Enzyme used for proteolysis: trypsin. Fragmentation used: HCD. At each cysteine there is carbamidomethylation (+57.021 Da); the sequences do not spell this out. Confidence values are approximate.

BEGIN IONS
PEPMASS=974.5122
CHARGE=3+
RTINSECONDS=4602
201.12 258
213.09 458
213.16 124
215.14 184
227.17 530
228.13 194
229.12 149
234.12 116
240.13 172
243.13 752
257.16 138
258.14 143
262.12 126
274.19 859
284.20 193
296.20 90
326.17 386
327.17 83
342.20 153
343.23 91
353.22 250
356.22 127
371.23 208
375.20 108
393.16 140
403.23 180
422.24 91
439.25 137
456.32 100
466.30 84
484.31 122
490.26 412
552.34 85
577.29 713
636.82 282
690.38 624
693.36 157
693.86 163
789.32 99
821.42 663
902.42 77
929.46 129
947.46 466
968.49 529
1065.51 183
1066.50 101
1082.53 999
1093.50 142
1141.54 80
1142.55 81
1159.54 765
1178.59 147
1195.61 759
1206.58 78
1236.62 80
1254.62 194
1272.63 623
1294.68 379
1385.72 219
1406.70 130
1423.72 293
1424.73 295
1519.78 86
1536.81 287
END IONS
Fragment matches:
274.19: y(2) +VR
403.23: y(3) +E
490.26: y(4) +S
577.29: y(5) +S
690.38: y(6) +L
821.42: y(7) +M
968.49: y(8) +F
1082.53: y(9) +N
1195.61: y(10) +L
1294.68: y(11) +V
1423.72: y(12) +E
1536.81: y(13) +L
227.17: b(2) +IL
284.20: b(3) +G
371.23: b(4) +S
484.31: b(5) +L
947.46: b(10)
1159.54: b(12) +PD
1272.63: b(13) +L
1385.72: b(14) +I
257.16: y(2)-NH3
1065.51: y(9)-NH3
1178.59: y(10)-NH3
1406.70: y(12)-NH3
1519.78: y(13)-NH3
353.22: b(4)-H2O
466.30: b(5)-H2O
929.46: b(10)-H2O
1141.54: b(12)-H2O
1254.62: b(13)-H2O
343.23: a(4)
456.32: a(5)
201.12: int. SL
213.09: int. DP
213.16: int. VL
215.14: int. LE-CO
228.13: int. LN
229.12: int. DL
234.12: int. NF-CO
240.13: int. LGS-H2O
243.13: int. LE
258.14: int. LGS
262.12: int. NF
326.17: int. PDL
342.20: int. DLI
356.22: int. ILE
375.20: int. LNF
393.16: int. NFM
552.34: int. PDLIL
1142.55: b(12)-H2O M+1
1424.73: y(12) M+1
Suggested sequence: ILGSLSSSSDPDLILEVLNFMLSSEVR
Assignment confidence: near certain
Chemical formula: C128H213N31O44S | Mass error: +1.5 ppm | Bonds covered: 19 of 26 | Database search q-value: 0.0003